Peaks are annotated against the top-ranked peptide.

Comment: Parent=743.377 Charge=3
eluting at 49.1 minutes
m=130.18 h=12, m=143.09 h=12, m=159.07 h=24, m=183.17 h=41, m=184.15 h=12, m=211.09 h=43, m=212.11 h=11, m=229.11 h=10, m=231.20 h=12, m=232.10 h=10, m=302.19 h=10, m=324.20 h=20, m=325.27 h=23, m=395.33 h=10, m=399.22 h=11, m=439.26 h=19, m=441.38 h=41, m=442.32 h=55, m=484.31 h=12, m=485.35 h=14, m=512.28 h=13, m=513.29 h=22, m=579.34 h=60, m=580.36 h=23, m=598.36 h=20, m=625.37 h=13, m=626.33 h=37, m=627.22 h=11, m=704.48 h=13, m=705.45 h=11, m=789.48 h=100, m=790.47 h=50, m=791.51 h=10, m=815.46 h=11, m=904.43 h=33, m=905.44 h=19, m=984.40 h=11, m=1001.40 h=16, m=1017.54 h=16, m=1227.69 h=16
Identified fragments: 232.10: y2, 579.34: y5, 789.48: y7, 904.43: y8, 1017.54: y9, 1227.69: y11, 815.46: b7, 1001.40: b8, 984.40: b8-NH3, 143.09: a2, 395.33: y3 or y7++, 159.07: imm. W, 580.36: y5 isotope, 790.47: y7 isotope, 905.44: y8 isotope
Sequence: AVQDTWNWPLIDPLPSYGR [good]
Mods: none | Chemical formula: C104H150N26O29 | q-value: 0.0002 | Observed mass: 2227.109 Da | Order taken from the database: A1-N7, P9-L10, P13-L14, P15-Y17, G18-R19

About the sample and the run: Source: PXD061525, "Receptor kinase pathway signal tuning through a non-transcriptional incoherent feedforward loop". The sample is from Arabidopsis thaliana. Sample conditions: treatment: mock; material: seedlings; time: 2 h treatment; extract: anti-GFP immunoprecipitate, MAKR5 gel band 60-100 kDa. The digesting enzyme was trypsin. Note that the instrument was Orbitrap Fusion. Fragment m/z values are accurate only to about 0.5.